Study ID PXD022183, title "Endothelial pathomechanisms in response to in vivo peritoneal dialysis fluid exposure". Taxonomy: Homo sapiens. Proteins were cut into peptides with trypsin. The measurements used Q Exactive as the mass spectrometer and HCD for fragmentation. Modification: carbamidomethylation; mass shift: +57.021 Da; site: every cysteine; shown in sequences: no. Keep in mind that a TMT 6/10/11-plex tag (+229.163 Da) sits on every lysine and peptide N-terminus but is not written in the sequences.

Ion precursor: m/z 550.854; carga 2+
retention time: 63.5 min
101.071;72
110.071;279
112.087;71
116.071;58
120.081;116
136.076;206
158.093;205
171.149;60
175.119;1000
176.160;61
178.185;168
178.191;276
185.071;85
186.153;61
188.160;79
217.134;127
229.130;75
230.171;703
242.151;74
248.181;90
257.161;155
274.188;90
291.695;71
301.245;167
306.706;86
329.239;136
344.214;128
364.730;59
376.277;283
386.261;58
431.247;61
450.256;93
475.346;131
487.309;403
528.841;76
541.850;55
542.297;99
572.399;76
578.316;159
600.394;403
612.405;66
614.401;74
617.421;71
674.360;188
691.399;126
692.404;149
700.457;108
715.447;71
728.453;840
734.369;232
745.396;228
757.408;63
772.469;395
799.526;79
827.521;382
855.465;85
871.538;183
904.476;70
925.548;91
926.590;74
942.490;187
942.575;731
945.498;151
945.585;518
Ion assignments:
- 101.071: Q immonium
- 112.087: R-NH3 immonium
- 158.093: y1-NH3
- 175.119: y1
- 230.171: cleaved tag
- 257.161: y2-NH3
- 274.188: y2
- 301.245: a1
- 329.239: b1
- 386.261: b2
- 487.309: b3
- 541.850: parent-H2O(2+)
- 572.399: a4
- 600.394: b4
- 614.401: y5
- 700.457: a5
- 715.447: y6
- 728.453: b5
- 772.469: y7
- 799.526: a6
- 827.521: b6
- 926.590: b7
Interpretation: VGTLQVVR (prob. 0.99)
Mods: only the fixed ones
Formula: C46[13C]4H90N13[15N]O13
Calculated monoisotopic mass: 1099.6916 Da